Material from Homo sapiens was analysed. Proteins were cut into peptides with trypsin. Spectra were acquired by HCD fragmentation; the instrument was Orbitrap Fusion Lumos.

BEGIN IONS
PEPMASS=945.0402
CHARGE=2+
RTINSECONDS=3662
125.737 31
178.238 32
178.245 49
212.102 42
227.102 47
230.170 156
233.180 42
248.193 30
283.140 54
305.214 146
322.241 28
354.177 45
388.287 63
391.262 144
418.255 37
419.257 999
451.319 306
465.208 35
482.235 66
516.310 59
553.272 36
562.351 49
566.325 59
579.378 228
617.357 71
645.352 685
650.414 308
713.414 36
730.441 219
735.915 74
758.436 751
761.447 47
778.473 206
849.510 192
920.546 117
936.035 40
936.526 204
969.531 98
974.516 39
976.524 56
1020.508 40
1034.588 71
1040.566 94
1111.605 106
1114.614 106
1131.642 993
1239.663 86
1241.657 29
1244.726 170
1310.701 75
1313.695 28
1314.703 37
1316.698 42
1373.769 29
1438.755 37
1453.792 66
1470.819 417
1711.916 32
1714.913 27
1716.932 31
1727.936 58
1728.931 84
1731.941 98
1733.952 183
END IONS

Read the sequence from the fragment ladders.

A precursor at m/z 945.0402 with charge 2+ means a neutral mass of 1888.066 Da.

Here is the y series, read from the C-terminus and starting from water plus a proton (19.018):
y1 451.319: +432.301 = K(+304.21)
y2 579.378: +128.059 = Q
y3 650.414: +71.036 = A
y4 778.473: +128.059 = Q
y5 849.510: +71.037 = A
y6 920.546: +71.036 = A
y7 1034.588: +114.042 = N
y8 1131.642: +97.054 = P
y9 1244.726: +113.084 = L/I
y10 1373.769: +129.043 = E
y11 1470.819: +97.050 = P
MH+ - last y ion: 418.25 = N with the terminal +304.21

b ladder as read from the N-terminus, with a proton (1.007) as the base:
b1 419.257: +418.250 = N with the terminal +304.21
b2 516.310: +97.053 = P
b3 645.352: +129.042 = E
b4 758.436: +113.084 = L/I
b6 969.531: +211.095 = a gap that may be N + P (this step gives no order)
b7 1040.566: +71.035 = A
b8 1111.605: +71.039 = A
b9 1239.663: +128.058 = Q
b10 1310.701: +71.038 = A
b11 1438.755: +128.054 = Q
What is left from the last b ion to MH+ less water: 432.31 = K(+304.21)

The peptide that matches is [TMTpro]-NPELPNAAQAQK[TMTpro], with a calculated mass of 1888.066 Da. The steps do not tell L from I, so the letters chosen there are not shown by the ladders.

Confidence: 99%
What each peak is: int PN (212.10) | int PE (227.10) | int PNA (283.14) | tag ion (305.21) | int PNAA (354.18) | a1 (391.26) | b1 (419.26) | y1 (451.32) | int PNAAQ (482.24) | b2 (516.31) | int PNAAQA (553.27) | y2-NH3 (562.35) | y8^2+ (566.33) | y2 (579.38) | a3 (617.36) | b3 (645.35) | y3 (650.41) | a4 (730.44) | y11^2+ (735.92) | b4 (758.44) | y4-NH3 (761.45) | y4 (778.47) | y5 (849.51) | y6 (920.55) | precursor-H2O^2+ (936.04) | precursor-NH3^2+ (936.53) | b6 (969.53) | y7 (1034.59) | b7 (1040.57) | b8 (1111.61) | y8-NH3 (1114.61) | y8 (1131.64) | b9 (1239.66) | y9 (1244.73) | b10 (1310.70) | y10 (1373.77) | b11 (1438.76) | y11-NH3 (1453.79) | y11 (1470.82)